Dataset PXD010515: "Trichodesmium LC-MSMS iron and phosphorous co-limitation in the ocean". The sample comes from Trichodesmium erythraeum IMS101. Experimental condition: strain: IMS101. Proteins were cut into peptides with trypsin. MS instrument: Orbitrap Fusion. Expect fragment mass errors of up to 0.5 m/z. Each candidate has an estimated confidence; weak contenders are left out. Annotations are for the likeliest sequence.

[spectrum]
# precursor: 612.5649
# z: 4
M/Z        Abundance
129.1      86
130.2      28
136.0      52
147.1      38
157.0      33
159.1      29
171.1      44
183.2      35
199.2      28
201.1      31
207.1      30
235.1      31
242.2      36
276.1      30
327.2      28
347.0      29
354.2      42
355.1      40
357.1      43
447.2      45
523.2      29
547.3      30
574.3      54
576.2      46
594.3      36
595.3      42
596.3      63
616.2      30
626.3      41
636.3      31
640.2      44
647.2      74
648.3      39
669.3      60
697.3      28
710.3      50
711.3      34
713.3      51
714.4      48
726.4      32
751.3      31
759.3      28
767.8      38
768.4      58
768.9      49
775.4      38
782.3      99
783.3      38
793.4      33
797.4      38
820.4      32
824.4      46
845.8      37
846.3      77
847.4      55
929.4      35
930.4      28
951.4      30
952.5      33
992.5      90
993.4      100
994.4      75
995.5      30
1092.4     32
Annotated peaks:
Imm-Y 136.0
y1 147.1
Imm-W 159.1
b2 242.2
y4 447.2
y5 576.2
b5 595.3
y6 647.2
y6 M+1 648.3
y7 775.4
y8 846.3
b8 951.4
y9 993.4
y9 M+1 994.4
y10 1092.4
Putative IDs:
1. LKPQQIENVAAYVM(+15.99)AQAEGGWK (firm)
Modified residues: oxidation on M14; Mass error: -0.4 ppm; Share of listed intensity explained: 27%; Cleavages seen: 11 of 21; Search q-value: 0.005; Taxon: Trichodesmium erythraeum; Residues the ladder does not order: L1-K2, P3-Q5, I6-N8, V9-Y12, G19-W21